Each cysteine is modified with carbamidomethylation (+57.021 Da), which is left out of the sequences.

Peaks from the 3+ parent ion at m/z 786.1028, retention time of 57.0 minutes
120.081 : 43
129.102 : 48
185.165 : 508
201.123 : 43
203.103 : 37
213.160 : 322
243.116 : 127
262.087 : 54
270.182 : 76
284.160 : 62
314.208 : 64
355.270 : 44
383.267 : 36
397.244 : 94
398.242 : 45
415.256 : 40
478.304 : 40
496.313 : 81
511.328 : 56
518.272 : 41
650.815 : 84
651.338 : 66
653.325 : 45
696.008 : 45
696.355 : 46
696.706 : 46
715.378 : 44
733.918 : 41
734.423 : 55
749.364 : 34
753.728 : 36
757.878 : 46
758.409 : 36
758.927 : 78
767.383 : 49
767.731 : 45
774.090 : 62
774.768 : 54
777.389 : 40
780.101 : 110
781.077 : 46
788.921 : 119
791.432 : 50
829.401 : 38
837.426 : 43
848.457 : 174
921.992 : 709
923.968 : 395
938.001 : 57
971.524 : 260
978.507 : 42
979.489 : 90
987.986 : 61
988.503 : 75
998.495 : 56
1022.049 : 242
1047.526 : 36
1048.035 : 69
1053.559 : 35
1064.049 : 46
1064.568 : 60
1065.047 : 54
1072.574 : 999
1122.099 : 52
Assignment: IVTTVFNDEGIQFLVTRYIK
Probability: 0.90
Modified residues: none | Formula: C110H174N26O31 | Share of listed intensity explained: 60% | Bond coverage: 8 of 19 | Stretches of unproven order: E9-K20
Matched peaks:
120.081 : 43 = F immonium
129.102 : 48 = y1-H2O+
185.165 : 508 = a2+
201.123 : 43 = internal VT
203.103 : 37 = internal TT
213.160 : 322 = b2+
243.116 : 127 = n/a
262.087 : 54 = n/a
270.182 : 76 = n/a
284.160 : 62 = n/a
314.208 : 64 = b3+
355.270 : 44 = n/a
383.267 : 36 = n/a
397.244 : 94 = b4-H2O+
398.242 : 45 = n/a
415.256 : 40 = b4+
478.304 : 40 = n/a
496.313 : 81 = b5-H2O+
511.328 : 56 = n/a
518.272 : 41 = n/a
650.815 : 84 = n/a
651.338 : 66 = n/a
653.325 : 45 = n/a
696.008 : 45 = n/a
696.355 : 46 = n/a
696.706 : 46 = n/a
715.378 : 44 = n/a
733.918 : 41 = y12++
734.423 : 55 = y12++ 13C
749.364 : 34 = n/a
753.728 : 36 = n/a
757.878 : 46 = n/a
758.409 : 36 = b7-NH3+
758.927 : 78 = n/a
767.383 : 49 = n/a
767.731 : 45 = n/a
774.090 : 62 = n/a
774.768 : 54 = n/a
777.389 : 40 = n/a
780.101 : 110 = prec-H2O+++
781.077 : 46 = n/a
788.921 : 119 = n/a
791.432 : 50 = y13++
829.401 : 38 = n/a
837.426 : 43 = n/a
848.457 : 174 = y14++
921.992 : 709 = y15++
923.968 : 395 = n/a
938.001 : 57 = n/a
971.524 : 260 = y16++
978.507 : 42 = n/a
979.489 : 90 = n/a
987.986 : 61 = n/a
988.503 : 75 = n/a
998.495 : 56 = n/a
1022.049 : 242 = y17++
1047.526 : 36 = n/a
1048.035 : 69 = n/a
1053.559 : 35 = n/a
1064.049 : 46 = n/a
1064.568 : 60 = n/a
1065.047 : 54 = n/a
1072.574 : 999 = y18++
1122.099 : 52 = y19++

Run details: Sample details: run type: standard. Fragmentation mode: HCD. The peptides are synthetic standards.